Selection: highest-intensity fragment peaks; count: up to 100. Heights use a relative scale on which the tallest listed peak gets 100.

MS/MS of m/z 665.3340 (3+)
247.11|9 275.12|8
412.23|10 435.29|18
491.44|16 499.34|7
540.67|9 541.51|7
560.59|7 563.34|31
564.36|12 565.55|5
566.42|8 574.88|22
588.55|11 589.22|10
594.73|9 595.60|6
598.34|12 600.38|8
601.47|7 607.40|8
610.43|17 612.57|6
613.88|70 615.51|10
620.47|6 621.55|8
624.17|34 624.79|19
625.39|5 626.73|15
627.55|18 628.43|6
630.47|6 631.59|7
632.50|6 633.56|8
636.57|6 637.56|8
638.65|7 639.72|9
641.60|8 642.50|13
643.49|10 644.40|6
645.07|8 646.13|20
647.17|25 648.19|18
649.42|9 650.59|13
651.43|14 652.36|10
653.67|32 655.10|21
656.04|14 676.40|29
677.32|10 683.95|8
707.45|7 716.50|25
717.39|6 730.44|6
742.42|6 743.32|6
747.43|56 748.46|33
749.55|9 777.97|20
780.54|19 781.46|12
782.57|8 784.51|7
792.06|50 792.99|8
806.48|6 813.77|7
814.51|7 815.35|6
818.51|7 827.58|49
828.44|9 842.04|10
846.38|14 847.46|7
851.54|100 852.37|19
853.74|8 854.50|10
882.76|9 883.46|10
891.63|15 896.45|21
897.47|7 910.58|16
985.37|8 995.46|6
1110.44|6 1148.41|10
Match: DPQASENDKYVALQFLR [0.99]
Mods: none
Calculated monoisotopic mass: 1992.9905 Da
Cleavages seen: 12 of 16
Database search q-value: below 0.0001
Precursor neutral mass: 1992.980 Da
Order not fixed by the main ion series: D1-P2, S5-E6, D8-K9, F15-L16
Peak identities: 435.29 y(3) | 563.34 y(4) | 676.40 y(5) | 747.43 y(6) | 846.38 y(7) | 683.95 y(11)^2 | 792.06 y(13)^2 | 827.58 y(14)^2 | 891.63 y(15)^2 | 412.23 b(4) | 742.42 b(7) | 985.37 b(9) | 1148.41 b(10) | 574.88 b(10)^2 | 624.17 b(11)^2 | 716.50 b(13)^2 | 780.54 b(14)^2 | 910.58 b(16)^2 | 730.44 y(6)-NH3 | 564.36 y(4) M+1 | 677.32 y(5) M+1 | 847.46 y(7) M+1

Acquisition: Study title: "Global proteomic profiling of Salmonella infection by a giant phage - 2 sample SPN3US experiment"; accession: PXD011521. The proteins underwent trypsin digestion. MS/MS acquired on LTQ Orbitrap Velos. Fragments were measured at unit resolution, so match them within 0.5 m/z.